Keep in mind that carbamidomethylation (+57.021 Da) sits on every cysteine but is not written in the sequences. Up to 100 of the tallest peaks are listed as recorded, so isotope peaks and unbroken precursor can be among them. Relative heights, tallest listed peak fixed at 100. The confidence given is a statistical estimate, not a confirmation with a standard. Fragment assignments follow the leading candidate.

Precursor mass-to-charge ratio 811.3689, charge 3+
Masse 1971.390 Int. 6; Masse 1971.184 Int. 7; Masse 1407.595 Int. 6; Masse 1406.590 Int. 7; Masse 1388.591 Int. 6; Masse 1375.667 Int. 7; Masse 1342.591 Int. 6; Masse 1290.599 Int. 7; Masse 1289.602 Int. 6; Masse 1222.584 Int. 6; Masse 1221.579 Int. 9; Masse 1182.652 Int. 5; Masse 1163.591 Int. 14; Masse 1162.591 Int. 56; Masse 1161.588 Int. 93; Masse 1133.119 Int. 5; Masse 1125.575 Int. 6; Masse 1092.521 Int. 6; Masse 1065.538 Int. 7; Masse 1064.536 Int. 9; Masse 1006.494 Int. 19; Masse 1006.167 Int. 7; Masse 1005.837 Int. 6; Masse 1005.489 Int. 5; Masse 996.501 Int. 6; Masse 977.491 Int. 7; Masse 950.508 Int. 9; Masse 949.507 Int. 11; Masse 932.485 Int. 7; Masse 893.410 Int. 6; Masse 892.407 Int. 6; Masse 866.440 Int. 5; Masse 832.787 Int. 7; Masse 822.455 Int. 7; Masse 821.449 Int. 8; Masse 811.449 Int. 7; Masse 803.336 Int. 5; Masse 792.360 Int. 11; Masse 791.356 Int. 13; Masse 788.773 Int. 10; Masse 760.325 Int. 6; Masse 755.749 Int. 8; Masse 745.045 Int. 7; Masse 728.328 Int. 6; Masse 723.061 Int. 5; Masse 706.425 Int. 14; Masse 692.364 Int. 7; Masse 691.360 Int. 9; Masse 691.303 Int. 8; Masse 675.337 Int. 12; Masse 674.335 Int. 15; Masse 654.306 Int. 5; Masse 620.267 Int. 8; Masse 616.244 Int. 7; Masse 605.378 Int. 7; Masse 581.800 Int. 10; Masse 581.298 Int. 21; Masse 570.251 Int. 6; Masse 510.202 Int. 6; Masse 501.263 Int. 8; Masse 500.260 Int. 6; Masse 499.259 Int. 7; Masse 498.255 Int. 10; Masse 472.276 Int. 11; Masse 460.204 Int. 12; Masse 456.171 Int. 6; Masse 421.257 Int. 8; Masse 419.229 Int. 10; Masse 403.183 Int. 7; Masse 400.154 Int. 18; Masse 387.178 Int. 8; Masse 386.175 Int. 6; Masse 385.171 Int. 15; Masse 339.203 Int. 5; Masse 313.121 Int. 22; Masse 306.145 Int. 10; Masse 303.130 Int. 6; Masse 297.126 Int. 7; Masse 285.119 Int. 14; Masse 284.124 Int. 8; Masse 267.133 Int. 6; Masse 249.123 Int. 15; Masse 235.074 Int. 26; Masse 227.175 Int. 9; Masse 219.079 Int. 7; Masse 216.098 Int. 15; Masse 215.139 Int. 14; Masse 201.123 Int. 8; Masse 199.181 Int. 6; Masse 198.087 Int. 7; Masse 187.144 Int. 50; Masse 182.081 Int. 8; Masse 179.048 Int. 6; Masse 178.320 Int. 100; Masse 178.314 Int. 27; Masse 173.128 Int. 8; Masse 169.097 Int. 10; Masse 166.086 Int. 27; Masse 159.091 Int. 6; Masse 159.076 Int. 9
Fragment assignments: 1161.588 y10, 1162.591 y10 13C, 166.086 y1, 581.298 y10²⁺, 249.123 b2, 706.425 y6, 1163.591 y10 13C2, 949.507 y8, 581.800 y10²⁺ 13C, 1064.536 y9, 950.508 y8 13C, 821.449 y7, 691.303 b6, 421.257 y3, 620.267 b5, 605.378 y5, 932.485 y8-NH3, 1065.538 y9 13C, 822.455 y7 13C, 760.325 b7-H2O, 456.171 int. PDQD
Peptide: TFQQN(+0.98)ASSM(+15.99)CVPDQDTAIRVF
Assignment confidence: about even, 45%
Other contenders: TFQQ(+0.98)NASSM(+15.99)CVPDQDTAIRVF - less likely, 30%; TFQ(+0.98)QNASSM(+15.99)CVPDQDTAIRVF - less likely, 25%
Precursor neutral mass: 2431.085 Da

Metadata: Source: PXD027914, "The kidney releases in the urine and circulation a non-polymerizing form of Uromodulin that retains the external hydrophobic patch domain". Sample: Homo sapiens. Recorded for this sample: method: Orbitrap Fusion Lumos, chymotrypsin digest, EThcD. Proteolysis was carried out with chymotrypsin. Precursors were fragmented using HCD.